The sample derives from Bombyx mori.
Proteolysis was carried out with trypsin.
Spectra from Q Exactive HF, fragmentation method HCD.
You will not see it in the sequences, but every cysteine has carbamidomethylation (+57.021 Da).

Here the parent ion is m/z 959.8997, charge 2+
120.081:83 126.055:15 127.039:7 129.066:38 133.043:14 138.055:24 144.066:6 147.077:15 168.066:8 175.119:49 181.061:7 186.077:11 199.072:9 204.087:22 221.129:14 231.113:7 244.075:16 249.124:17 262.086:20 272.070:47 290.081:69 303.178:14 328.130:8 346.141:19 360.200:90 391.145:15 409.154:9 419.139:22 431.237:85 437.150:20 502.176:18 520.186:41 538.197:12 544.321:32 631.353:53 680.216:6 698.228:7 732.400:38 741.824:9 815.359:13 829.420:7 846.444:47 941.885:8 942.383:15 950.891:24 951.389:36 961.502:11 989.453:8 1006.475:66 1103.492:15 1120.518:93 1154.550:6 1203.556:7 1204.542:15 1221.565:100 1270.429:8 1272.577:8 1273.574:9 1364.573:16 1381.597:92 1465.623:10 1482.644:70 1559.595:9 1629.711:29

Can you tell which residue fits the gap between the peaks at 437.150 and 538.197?
It works out to 101.047, which fits threonine (T) (residue mass 101.048).

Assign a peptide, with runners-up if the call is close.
{"ECFTCTNCNTSLAGQR": "confident"}

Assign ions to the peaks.
120.08 immonium F, 129.07 internal AG, 133.04 immonium C(cam), 175.12 y1, 221.13 internal FT-CO, 231.11 internal FT-H2O, 249.12 internal FT, 262.09 a2, 272.07 b2-H2O, 290.08 b2, 303.18 y2, 360.20 y3, 409.15 a3, 419.14 b3-H2O, 431.24 y4, 437.15 b3, 520.19 b4-H2O, 538.20 b4, 544.32 y5, 631.35 y6, 680.22 b5-H2O, 698.23 b5, 732.40 y7, 741.82 y13++, 815.36 y14++, 829.42 y8-NH3, 846.44 y8, 950.89 parent-H2O++, 951.39 parent-NH3++, 989.45 y9-NH3, 1006.48 y9, 1103.49 y10-NH3, 1120.52 y10, 1203.56 y11-H2O, 1204.54 y11-NH3, 1221.57 y11, 1270.43 b10-H2O, 1364.57 y12-NH3, 1381.60 y12, 1465.62 y13-NH3, 1482.64 y13, 1559.60 b13, 1629.71 y14

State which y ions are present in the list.
y1, y2, y3, y4, y5, y6, y7, y8, y9, y10, y11, y12, y13 and y14.

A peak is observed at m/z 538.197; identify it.
The identity of the m/z 538.197 peak is b4: the first 4 residues (ECFT), charge 1+.

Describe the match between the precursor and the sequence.
Error in ppm: +4.2 (calculated m/z 959.8957).